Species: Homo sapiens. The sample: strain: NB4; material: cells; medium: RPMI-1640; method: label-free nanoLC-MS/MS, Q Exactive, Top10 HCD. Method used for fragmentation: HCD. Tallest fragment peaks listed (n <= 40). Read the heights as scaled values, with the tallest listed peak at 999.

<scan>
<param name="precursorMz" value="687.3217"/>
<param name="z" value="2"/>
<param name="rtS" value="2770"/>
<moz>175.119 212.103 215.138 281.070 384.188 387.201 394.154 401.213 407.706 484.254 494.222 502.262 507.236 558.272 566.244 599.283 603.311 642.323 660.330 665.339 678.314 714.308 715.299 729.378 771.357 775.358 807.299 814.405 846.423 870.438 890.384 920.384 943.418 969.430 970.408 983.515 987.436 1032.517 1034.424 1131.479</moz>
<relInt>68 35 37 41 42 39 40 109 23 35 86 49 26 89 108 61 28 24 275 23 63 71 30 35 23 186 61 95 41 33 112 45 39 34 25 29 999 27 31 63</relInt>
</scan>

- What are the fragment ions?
  175.119 → y1
384.188 → y3-NH3
387.201 → b3
401.213 → y3
484.254 → b4
494.222 → y9 2+
502.262 → y4
558.272 → y10 2+
599.283 → b5
603.311 → y5
642.323 → y6-H2O
660.330 → y6
678.314 → p-H2O 2+
714.308 → b6
775.358 → y7
890.384 → y8
969.430 → y9-H2O
970.408 → y9-NH3
987.436 → y9

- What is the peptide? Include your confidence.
  1. [-17.0265]-QFKPDDGTTPER | 99%

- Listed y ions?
  y1, y3, y4, y5, y6, y7, y8, y9 and y10.

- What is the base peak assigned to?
  You are looking at y9 at m/z 987.436, which corresponds to the last 9 residues (PDDGTTPER), charge 1+.

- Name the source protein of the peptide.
  Far upstream element-binding protein 1 (FUBP1, Q96AE4), residues 310 to 321.